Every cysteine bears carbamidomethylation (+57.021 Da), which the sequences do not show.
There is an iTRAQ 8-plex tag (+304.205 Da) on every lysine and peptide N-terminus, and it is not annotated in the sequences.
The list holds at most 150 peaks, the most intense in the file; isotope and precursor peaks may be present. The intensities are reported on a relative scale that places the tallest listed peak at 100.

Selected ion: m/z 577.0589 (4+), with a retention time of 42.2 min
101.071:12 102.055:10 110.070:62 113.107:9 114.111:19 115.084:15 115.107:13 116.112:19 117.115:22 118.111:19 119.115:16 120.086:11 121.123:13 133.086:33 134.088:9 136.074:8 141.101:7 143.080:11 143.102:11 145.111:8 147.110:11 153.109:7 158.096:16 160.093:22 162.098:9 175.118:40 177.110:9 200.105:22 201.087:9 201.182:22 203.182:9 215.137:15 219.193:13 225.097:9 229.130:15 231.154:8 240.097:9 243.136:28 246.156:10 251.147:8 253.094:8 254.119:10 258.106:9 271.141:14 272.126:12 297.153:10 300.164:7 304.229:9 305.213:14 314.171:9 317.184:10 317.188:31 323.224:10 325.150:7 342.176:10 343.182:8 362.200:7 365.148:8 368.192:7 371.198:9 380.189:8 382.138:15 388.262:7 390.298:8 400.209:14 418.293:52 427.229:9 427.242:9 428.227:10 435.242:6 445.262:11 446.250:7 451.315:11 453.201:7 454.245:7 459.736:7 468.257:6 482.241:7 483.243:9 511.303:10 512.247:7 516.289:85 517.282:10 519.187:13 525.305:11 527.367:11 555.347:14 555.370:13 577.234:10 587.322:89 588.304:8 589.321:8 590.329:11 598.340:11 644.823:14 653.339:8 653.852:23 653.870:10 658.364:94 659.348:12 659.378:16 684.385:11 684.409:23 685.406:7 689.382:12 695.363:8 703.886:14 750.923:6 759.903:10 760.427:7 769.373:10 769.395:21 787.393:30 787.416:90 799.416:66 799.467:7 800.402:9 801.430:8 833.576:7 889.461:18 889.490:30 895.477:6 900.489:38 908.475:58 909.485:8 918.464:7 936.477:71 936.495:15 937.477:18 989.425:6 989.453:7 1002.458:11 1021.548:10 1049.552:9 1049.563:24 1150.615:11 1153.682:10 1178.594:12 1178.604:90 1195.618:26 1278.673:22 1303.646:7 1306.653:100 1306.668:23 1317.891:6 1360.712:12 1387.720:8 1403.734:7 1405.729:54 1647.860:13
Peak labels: Imm-Q 101.071 | Imm-E 102.055 | Imm-H 110.070 | tag reporter 113.107 | tag reporter 114.111 | tag reporter 115.107 | tag reporter 116.112 | tag reporter 117.115 | tag reporter 118.111 | tag reporter 119.115 | int AA 143.080 | y1 175.118 | int EA 201.087 | int DH-CO 225.097 | y2-NH3 229.130 | int EQ-H2O 240.097 | y2 246.156 | int HL 251.147 | int DH 253.094 | int EQ 258.106 | int AAQ 271.141 | y3-NH3 300.164 | tag ion 305.213 | int LEA 314.171 | y3 317.188 | int AAAQ 342.176 | int HLE 380.189 | a1 390.298 | b4++ 400.209 | b1 418.293 | y4-H2O 427.242 | y4-NH3 428.227 | b5-H2O++ 459.736 | y5 516.289 | a2 527.367 | b2 555.347 | y6 587.322 | b8-H2O++ 644.823 | y7 658.364 | b3 684.409 | b10++ 759.903 | y8-H2O 769.395 | y8 787.416 | b4 799.416 | b13++ 895.477 | y9 900.489 | b5-H2O 918.464 | b5 936.477 | b5 isotope 937.477 | b16-H2O++ 1021.548 | b6 1049.563 | a7 1150.615 | b7 1178.604 | a8 1278.673 | b8 1306.668 | b9-H2O 1387.720 | b9 1405.729 | b11 1647.860
Rank 1: LHEDHLEQVLEAAAQAAR, probability 99%
Modified residues: only the fixed ones
Chemical formula: C92[13C]7H161N30[15N]O32
Theoretical neutral mass: 2304.2129 Da
Error: -2.8 ppm
Bond coverage: 16 of 17
Protein's organism: Mus musculus
Measured neutral mass: 2304.206 Da

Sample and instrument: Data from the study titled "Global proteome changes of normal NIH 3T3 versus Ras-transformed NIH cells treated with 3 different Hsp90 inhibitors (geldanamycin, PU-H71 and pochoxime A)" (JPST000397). Origin (species): Mus musculus. Sample details: material: cultured fibroblast cells; time: 24 h treatment; medium: DMEM with 10% fetal bovine serum; mixed in run: normal NIH-3T3 and Ras-transformed NIH-3T3 cells treated with vehicle (DMSO), geldanamycin, PU-H71 or pochoxime A. Protease used: trypsin. The mass spectrometer used for acquisition was TripleTOF 5600.